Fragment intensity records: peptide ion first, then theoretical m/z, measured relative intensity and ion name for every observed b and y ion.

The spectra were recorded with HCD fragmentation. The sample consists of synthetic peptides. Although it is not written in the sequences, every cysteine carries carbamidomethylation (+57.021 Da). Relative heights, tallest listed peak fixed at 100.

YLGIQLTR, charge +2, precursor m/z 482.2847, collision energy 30
| 175.1190 | 4 | <y1>;
| 276.1666 | 2 | <y2>;
| 277.1547 | 11 | <b2>;
| 334.1761 | 8 | <b3>;
| 389.2507 | 5 | <y3>;
| 400.7531 | 2 | <y7++>;
| 517.3093 | 17 | <y4>;
| 630.3933 | 6 | <y5>;
| 687.4148 | 100 | <y6>;
| 688.4028 | 19 | <b6>;
| 800.4988 | 13 | <y7>

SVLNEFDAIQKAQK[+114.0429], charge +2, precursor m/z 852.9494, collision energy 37
| 187.1077 | 100 | <b2>;
| 261.1557 | 83 | <y1>;
| 300.1918 | 22 | <b3>;
| 389.2143 | 23 | <y2>;
| 414.2347 | 10 | <b4>;
| 460.2514 | 35 | <y3>;
| 543.2773 | 17 | <b5>;
| 588.3464 | 73 | <y4>;
| 716.4050 | 31 | <y5>;
| 805.3727 | 3 | <b7>;
| 829.4890 | 24 | <y6>;
| 876.4098 | 4 | <b8>;
| 900.5261 | 22 | <y7>;
| 1015.5531 | 21 | <y8>;
| 1162.6215 | 17 | <y9>;
| 1291.6641 | 5 | <y10>;
| 1405.7070 | 6 | <y11>

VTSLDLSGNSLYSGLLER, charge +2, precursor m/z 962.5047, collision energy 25
| 175.1190 | 18 | <y1>;
| 201.1234 | 20 | <b2>;
| 288.1554 | 11 | <b3>;
| 304.1616 | 23 | <y2>;
| 401.2395 | 9 | <b4>;
| 417.2456 | 35 | <y3>;
| 516.2664 | 43 | <b5>;
| 530.3297 | 6 | <y4>;
| 587.3511 | 31 | <y5>;
| 629.3505 | 25 | <b6>;
| 674.3832 | 59 | <y6>;
| 704.8752 | 3 | <y13++>;
| 716.3825 | 12 | <b7>;
| 762.3887 | 2 | <y14++>;
| 773.4039 | 4 | <b8>;
| 818.9307 | 7 | <y15++>;
| 837.4465 | 56 | <y7>;
| 862.4467 | 9 | <y16++>;
| 887.4469 | 9 | <b9>;
| 912.9705 | 4 | <y17++>;
| 950.5306 | 25 | <y8>;
| 974.4789 | 8 | <b10>;
| 1037.5626 | 32 | <y9>;
| 1087.5630 | 5 | <b11>;
| 1151.6055 | 22 | <y10>;
| 1208.6270 | 73 | <y11>;
| 1250.6263 | 5 | <b12>;
| 1295.6591 | 100 | <y12>;
| 1337.6583 | 2 | <b13>;
| 1408.7430 | 27 | <y13>;
| 1507.7639 | 4 | <b15>;
| 1523.7700 | 31 | <y14>;
| 1620.8479 | 1 | <b16>;
| 1636.8541 | 3 | <y15>;
| 1723.8861 | 4 | <y16>

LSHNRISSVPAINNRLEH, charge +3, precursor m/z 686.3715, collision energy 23
| 156.0768 | 43 | <y1>;
| 448.2408 | 14 | <y7++>;
| 497.7751 | 43 | <b9++>;
| 532.2858 | 100 | <y9++>;
| 581.8200 | 14 | <y10++>;
| 782.3904 | 14 | <y6>;
| 951.5189 | 57 | <b17++>;
| 994.5428 | 43 | <b9>;
| 1063.5643 | 43 | <y9>

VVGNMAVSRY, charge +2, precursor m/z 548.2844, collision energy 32
| 182.0812 | 20 | <y1>;
| 199.1441 | 20 | <b2>;
| 256.1656 | 4 | <b3>;
| 338.1823 | 2 | <y2>;
| 370.2085 | 3 | <b4>;
| 425.2143 | 10 | <y3>;
| 501.2490 | 1 | <b5>;
| 524.2827 | 17 | <y4>;
| 595.3198 | 31 | <y5>;
| 726.3604 | 16 | <y6>;
| 840.4033 | 9 | <y7>;
| 897.4247 | 100 | <y8>;
| 996.4931 | 11 | <y9>

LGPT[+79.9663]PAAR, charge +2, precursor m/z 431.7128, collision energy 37
| 171.1128 | 5 | <b2>;
| 175.1190 | 15 | <y1>;
| 207.6266 | 19 | <y4++>;
| 246.1561 | 5 | <y2>;
| 317.1932 | 15 | <y3>;
| 346.6600 | 6 | <y6++>;
| 375.1707 | 3 | <y7++>;
| 414.2459 | 100 | <y4>;
| 749.3342 | 1 | <y7>

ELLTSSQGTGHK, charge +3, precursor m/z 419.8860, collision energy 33
| 147.1128 | 17 | <y1>;
| 243.1339 | 15 | <b2>;
| 250.1348 | 3 | <y5++>;
| 284.1717 | 17 | <y2>;
| 314.1641 | 2 | <y6++>;
| 341.1932 | 20 | <y3>;
| 357.6801 | 25 | <y7++>;
| 401.1961 | 39 | <y8++>;
| 442.2408 | 10 | <y4>;
| 451.7200 | 41 | <y9++>;
| 499.2623 | 100 | <y5>;
| 508.2620 | 8 | <y10++>;
| 627.3209 | 20 | <y6>;
| 714.3529 | 64 | <y7>;
| 801.3849 | 57 | <y8>;
| 902.4326 | 21 | <y9>

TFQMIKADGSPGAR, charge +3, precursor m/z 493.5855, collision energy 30
| 175.1190 | 18 | <y1>;
| 200.6188 | 35 | <y4++>;
| 244.1348 | 3 | <y5++>;
| 249.1234 | 41 | <b2>;
| 303.1775 | 15 | <y3>;
| 377.1819 | 21 | <b3>;
| 400.2303 | 71 | <y4>;
| 429.7250 | 62 | <y9++>;
| 486.2671 | 35 | <y10++>;
| 487.2623 | 15 | <y5>;
| 508.2224 | 3 | <b4>;
| 544.2838 | 53 | <y6>;
| 551.7873 | 62 | <y11++>;
| 615.8166 | 100 | <y12++>;
| 621.3065 | 3 | <b5>;
| 659.3107 | 44 | <y7>;
| 689.3508 | 21 | <y13++>;
| 730.3478 | 82 | <y8>;
| 858.4428 | 41 | <y9>;
| 971.5269 | 18 | <y10>

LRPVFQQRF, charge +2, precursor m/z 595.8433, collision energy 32
| 166.0863 | 11 | <y1>;
| 270.1924 | 32 | <b2>;
| 461.2507 | 18 | <y7++>;
| 466.3136 | 7 | <b4>;
| 513.3038 | 11 | <b8++>;
| 578.3045 | 4 | <y4>;
| 613.3820 | 7 | <b5>;
| 725.3729 | 11 | <y5>;
| 741.4406 | 7 | <b6>;
| 824.4413 | 4 | <y6>;
| 869.4992 | 7 | <b7>;
| 921.4941 | 100 | <y7>

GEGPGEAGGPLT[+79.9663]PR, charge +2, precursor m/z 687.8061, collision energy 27
| 175.1190 | 3 | <y1>;
| 187.0713 | 9 | <b2>;
| 244.0928 | 5 | <b3>;
| 272.1717 | 98 | <y2>;
| 341.1456 | 21 | <b4>;
| 398.1670 | 5 | <b5>;
| 453.1857 | 12 | <y3>;
| 527.2096 | 20 | <b6>;
| 566.2698 | 72 | <y4>;
| 594.7740 | 100 | <y12++>;
| 598.2467 | 23 | <b7>;
| 655.2682 | 8 | <b8>;
| 663.3226 | 23 | <y5>;
| 712.2897 | 9 | <b9>;
| 720.3440 | 22 | <y6>;
| 777.3655 | 77 | <y7>;
| 848.4026 | 78 | <y8>;
| 922.4265 | 6 | <b11>;
| 977.4452 | 8 | <y9>;
| 1034.4667 | 11 | <y10>;
| 1131.5194 | 7 | <y11>;
| 1188.5409 | 4 | <y12>

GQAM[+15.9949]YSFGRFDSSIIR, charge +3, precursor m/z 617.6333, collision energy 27
| 175.1190 | 3 | <y1>;
| 186.0873 | 20 | <b2>;
| 257.1244 | 7 | <b3>;
| 525.7881 | 7 | <y9++>;
| 575.3511 | 4 | <y5>;
| 599.3224 | 11 | <y10++>;
| 642.8384 | 32 | <y11++>;
| 724.3701 | 54 | <y12++>;
| 797.8878 | 36 | <y13++>;
| 833.4063 | 100 | <y14++>;
| 837.4465 | 2 | <y7>